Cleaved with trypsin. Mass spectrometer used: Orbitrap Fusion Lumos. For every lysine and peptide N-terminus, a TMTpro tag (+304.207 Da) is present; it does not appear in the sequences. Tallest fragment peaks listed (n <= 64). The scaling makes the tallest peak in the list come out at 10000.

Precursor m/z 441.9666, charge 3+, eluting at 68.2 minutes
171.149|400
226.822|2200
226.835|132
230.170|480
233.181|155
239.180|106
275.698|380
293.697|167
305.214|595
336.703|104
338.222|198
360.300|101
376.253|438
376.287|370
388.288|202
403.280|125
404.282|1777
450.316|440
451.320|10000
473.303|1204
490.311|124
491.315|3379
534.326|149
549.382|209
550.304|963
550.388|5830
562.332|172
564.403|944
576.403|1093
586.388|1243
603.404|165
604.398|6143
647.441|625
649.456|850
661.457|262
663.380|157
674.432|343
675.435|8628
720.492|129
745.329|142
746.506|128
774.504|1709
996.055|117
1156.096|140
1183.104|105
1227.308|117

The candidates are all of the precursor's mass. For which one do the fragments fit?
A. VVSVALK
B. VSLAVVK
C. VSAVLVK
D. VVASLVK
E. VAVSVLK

Answer: B

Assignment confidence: 99%
Peaks accounted for:
y1+	451.320
b4+	675.435
b3+	604.398
y2+	550.388
b2+	491.315
b1+	404.282
b5+	774.504
b3-H2O+	586.388
b2-H2O+	473.303
a3+	576.403
y3+	649.456
a4+	647.441
cleaved tag	305.214
y2++	275.698
a1+	376.287
y4+	720.492
a5+	746.506